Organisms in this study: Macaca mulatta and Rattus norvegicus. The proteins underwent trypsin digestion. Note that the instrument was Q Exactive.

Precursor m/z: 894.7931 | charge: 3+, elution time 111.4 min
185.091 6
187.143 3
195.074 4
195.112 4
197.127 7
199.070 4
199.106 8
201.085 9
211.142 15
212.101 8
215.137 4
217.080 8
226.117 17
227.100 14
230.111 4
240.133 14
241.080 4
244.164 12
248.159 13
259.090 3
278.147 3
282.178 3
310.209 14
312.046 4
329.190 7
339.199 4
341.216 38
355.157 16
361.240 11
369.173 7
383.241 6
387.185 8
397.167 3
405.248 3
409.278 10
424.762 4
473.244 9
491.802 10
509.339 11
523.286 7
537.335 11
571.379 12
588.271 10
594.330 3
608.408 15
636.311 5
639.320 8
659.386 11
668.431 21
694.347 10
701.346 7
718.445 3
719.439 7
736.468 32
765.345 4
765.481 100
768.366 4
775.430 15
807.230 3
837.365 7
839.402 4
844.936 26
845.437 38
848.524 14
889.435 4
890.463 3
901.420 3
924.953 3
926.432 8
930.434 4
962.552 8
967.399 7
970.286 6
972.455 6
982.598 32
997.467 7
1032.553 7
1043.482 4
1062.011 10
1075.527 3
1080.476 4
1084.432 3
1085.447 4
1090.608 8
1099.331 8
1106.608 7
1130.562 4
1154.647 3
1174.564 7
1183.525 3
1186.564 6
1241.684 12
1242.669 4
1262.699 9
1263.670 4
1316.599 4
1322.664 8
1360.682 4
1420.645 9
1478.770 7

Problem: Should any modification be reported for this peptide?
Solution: Yes. Reportable: phosphorylation on T17.

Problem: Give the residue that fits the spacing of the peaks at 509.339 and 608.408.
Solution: That is a gap of 99.069, so it matches valine (V) (residue mass 99.068).

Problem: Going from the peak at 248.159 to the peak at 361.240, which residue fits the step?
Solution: Here the gap is 113.081, a match for leucine or isoleucine (L/I) with its residue mass of 113.084.

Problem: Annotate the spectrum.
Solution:
m/z 197.127: b4-NH3²⁺
m/z 248.159: y2
m/z 282.178: APL internal
m/z 310.209: PLV internal
m/z 355.157: QPE internal
m/z 361.240: y3
m/z 383.241: y7²⁺
m/z 405.248: PPPL internal
m/z 409.278: PLVV internal
m/z 424.762: y8-H3PO4²⁺
m/z 509.339: b5
m/z 537.335: PLVVQ internal
m/z 571.379: y5
m/z 608.408: b6
m/z 668.431: y6
m/z 718.445: b7-H2O
m/z 719.439: b7-NH3
m/z 736.468: b7
m/z 765.481: y7
m/z 848.524: y8-H3PO4
m/z 924.953: y17-H3PO4²⁺
m/z 962.552: b9
m/z 1075.527: y9
m/z 1090.608: b10
m/z 1106.608: y10-H3PO4
m/z 1186.564: y10-H2O
m/z 1262.699: b12
m/z 1316.599: y11-NH3
m/z 1322.664: y12-H3PO4
m/z 1420.645: y12
m/z 1478.770: b14

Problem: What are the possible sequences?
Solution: KAPLVVQPEQTASEEET[+79.9663]PPPLLTK
Estimated probability: 0.99
Not ruled out: -